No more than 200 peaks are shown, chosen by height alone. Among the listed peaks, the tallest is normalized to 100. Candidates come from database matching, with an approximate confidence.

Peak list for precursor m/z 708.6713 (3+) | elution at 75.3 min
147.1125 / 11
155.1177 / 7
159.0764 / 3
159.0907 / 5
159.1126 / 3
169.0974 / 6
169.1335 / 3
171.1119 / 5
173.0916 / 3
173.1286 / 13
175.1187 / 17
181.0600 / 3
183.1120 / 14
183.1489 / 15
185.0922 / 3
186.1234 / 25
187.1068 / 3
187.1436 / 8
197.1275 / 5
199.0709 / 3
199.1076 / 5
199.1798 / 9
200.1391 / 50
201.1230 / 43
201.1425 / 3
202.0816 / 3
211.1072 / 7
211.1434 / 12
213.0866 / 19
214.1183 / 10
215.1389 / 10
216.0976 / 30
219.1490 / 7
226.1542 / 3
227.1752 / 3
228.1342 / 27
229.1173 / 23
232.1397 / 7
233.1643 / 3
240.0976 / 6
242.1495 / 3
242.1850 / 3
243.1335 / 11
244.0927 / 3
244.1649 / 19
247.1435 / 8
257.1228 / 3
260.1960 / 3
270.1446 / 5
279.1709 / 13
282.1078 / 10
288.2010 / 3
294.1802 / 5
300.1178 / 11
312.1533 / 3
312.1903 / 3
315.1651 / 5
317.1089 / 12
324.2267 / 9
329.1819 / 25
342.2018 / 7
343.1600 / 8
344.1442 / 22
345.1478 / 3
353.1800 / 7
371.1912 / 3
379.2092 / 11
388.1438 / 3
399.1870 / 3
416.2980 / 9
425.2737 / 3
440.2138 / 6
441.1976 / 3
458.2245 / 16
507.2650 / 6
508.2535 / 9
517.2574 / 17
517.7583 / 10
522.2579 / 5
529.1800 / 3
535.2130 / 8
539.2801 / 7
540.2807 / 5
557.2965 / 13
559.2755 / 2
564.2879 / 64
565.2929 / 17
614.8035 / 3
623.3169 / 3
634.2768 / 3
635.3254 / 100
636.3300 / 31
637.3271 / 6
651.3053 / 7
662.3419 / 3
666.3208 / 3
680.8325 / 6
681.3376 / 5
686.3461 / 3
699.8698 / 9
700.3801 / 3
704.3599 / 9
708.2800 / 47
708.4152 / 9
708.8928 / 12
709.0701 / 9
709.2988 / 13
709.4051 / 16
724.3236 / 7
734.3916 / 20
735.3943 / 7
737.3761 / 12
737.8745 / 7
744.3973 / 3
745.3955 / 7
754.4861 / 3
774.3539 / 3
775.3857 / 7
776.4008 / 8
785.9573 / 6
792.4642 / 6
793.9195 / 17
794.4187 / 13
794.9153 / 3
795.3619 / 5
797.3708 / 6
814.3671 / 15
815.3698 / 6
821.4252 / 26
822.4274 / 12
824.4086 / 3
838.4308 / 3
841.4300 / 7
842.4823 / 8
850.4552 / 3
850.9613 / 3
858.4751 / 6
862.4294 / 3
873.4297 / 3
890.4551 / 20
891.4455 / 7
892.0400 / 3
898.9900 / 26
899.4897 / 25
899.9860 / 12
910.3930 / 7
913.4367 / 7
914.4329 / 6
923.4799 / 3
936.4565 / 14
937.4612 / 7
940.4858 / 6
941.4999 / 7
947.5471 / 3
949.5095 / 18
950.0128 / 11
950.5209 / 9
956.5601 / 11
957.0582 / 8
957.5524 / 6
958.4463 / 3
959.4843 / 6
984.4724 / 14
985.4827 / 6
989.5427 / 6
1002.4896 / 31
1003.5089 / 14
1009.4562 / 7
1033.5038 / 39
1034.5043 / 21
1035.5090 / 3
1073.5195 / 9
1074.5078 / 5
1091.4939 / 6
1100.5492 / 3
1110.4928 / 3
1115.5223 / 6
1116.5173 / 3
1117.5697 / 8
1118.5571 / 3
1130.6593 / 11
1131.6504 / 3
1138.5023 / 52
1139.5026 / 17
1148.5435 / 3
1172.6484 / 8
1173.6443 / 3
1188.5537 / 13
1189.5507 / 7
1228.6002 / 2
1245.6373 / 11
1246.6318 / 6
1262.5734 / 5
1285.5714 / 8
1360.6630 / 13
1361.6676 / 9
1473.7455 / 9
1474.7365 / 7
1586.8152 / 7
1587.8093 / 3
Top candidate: SQLEVFASGGDPDSVAGQFGR
Chance of being right: 0.99
Theoretical neutral mass: 2122.9920 Da
Precursor error: +0.1 ppm
Intensity explained: 35%
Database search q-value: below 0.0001
From protein: Eukaryotic translation initiation factor 3 subunit L (100114220, A0A7M7G384)
Order taken from the database: S1-Q2, A7-S8, G9-D11
Assigned peaks: 175.12 y1, 199.07 b2-NH3, 202.08 SGG internal, 216.10 b2, 228.13 VAG internal, 232.14 y2, 257.12 AGQ internal, 282.11 PDS-H2O internal, 300.12 PDS internal, 312.15 b3-NH3, 315.17 SVAG internal, 317.11 SGGD internal, 329.18 b3, 342.20 LEV internal, 353.18 QLE-H2O internal, 371.19 QLE internal, 379.21 y3, 399.19 PDSV internal, 440.21 b4-H2O, 441.20 b4-NH3, 458.22 b4, 507.27 y4, 508.25 y10-H2O^2, 517.26 y10^2, 517.76 y10^2 M+1, 539.28 b5-H2O, 540.28 b5-H2O M+1, 557.30 b5, 564.29 y5, 565.29 y5 M+1, 635.33 y6, 636.33 y6 M+1, 686.35 b6-H2O, 704.36 b6, 734.39 y7, 735.39 y7 M+1, 821.43 y8, 822.43 y8 M+1, 862.43 b8, 936.46 y9, 937.46 y9 M+1, 1033.50 y10, 1034.50 y10 M+1, 1035.51 y10 M+2, 1091.49 b11, 1188.55 b12, 1189.55 b12 M+1, 1262.57 y13, 1285.57 b13-H2O
Looks chimeric with: DLDAPREPDEFL, 2+, precursor 708.84. Ions: 229.12 b2, 279.17 y2, 344.14 b3, 1002.49 y8, 1009.46 b9, 1073.52 y9, 1138.50 b10

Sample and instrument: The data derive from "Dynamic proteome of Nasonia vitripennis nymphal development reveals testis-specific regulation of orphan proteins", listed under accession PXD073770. Sample: Nasonia vitripennis. Proteins were digested with trypsin. Spectra were acquired on Q Exactive HF.